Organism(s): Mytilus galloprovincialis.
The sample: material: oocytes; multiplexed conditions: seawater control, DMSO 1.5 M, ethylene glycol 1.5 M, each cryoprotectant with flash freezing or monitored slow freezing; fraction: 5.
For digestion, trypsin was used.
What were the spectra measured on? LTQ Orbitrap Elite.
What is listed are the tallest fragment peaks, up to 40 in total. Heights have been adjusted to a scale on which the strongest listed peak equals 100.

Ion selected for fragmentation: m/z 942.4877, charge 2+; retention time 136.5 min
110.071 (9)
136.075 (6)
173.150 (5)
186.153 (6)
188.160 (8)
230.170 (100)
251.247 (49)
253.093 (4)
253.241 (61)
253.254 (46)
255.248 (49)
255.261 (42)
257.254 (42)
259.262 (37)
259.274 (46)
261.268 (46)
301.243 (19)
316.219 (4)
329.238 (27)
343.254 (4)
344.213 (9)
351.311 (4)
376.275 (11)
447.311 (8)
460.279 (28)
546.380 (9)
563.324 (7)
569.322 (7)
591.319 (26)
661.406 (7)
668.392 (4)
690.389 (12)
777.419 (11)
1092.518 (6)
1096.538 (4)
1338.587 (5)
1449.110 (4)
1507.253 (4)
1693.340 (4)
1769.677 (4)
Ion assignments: 376.275 = y1 +K[+229.1629] | 447.311 = y2 +A | 546.380 = y3 +V | 661.406 = y4 +D | 329.238 = b1 +[+229.1629]-V | 460.279 = b2 +M | 591.319 = b3 +M | 690.389 = b4 +V | 777.419 = b5 +S | 1092.518 = b8 +AED | 1338.587 = b10 +MD | 301.243 = a1 | 563.324 = a3 | 230.170 = cleaved tag
Likeliest peptide: [+229.1629]-VMMVSAEDMDVAK[+229.1629] (confidence 0.99)
Molecular formula: C74[13C]8H140N16[15N]2O25S3 | Theoretical neutral mass: 1882.9608 Da | Precursor error: +0.0 ppm | Bond coverage: 10 of 12 | From protein: NADH dehydrogenase [ubiquinone] 1 beta subcomplex subunit 7 (MGAL_10B074610, A0A8B6F5Y0) | Protein positions: 42-54 | Protein's organism: Mytilus galloprovincialis | Stretches of unproven order: A6-D8